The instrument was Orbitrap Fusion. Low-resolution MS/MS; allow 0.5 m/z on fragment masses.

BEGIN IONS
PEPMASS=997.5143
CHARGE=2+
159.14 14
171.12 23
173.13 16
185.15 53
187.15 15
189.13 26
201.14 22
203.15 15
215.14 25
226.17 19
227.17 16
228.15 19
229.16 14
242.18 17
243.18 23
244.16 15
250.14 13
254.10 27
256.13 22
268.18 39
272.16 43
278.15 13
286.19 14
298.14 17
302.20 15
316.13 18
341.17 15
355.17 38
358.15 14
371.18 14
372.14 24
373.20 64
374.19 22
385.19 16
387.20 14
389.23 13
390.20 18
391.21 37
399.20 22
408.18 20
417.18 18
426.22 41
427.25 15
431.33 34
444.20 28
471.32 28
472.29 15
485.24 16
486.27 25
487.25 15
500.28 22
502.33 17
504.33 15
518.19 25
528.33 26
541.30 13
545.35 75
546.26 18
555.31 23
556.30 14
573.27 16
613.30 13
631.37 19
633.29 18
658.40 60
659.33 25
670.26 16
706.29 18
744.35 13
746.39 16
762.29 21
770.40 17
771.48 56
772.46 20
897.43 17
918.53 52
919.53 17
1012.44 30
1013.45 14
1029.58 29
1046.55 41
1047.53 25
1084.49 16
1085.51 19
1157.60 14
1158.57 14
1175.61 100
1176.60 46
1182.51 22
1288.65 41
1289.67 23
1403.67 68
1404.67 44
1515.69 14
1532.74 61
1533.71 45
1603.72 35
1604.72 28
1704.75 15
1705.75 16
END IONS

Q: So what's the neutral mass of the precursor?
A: 1993.014 Da, obtained as 2 × (m/z − 1.00728).

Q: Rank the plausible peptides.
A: STTTAEDIEQFLLNYLK(+8)
ID confidence: 99%
Competing matches: none close

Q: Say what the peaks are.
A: 171.12 = b2-H2O, 189.13 = b2, 250.14 = y2-H2O, 268.18 = y2, 272.16 = b3-H2O, 373.20 = b4-H2O, 374.19 = b4-H2O iso1, 391.21 = b4, 431.33 = y3, 444.20 = b5-H2O, 545.35 = y4, 546.26 = y4 iso1, 573.27 = b6-H2O, 658.40 = y5, 659.33 = y5 iso1, 706.29 = b7, 771.48 = y6, 772.46 = y6 iso1, 918.53 = y7, 919.53 = y7 iso1, 1029.58 = y8-NH3, 1046.55 = y8, 1047.53 = y8 iso1, 1157.60 = y9-H2O, 1175.61 = y9, 1176.60 = y9 iso1, 1288.65 = y10, 1289.67 = y10 iso1, 1403.67 = y11, 1404.67 = y11 iso1, 1532.74 = y12, 1533.71 = y12 iso1, 1603.72 = y13, 1604.72 = y13 iso1, 1704.75 = y14, 1705.75 = y14 iso1

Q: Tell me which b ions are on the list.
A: b2, b4 and b7.

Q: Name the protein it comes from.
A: TELO2-interacting protein 1 homolog (TTI1, O43156), residues 802 to 818.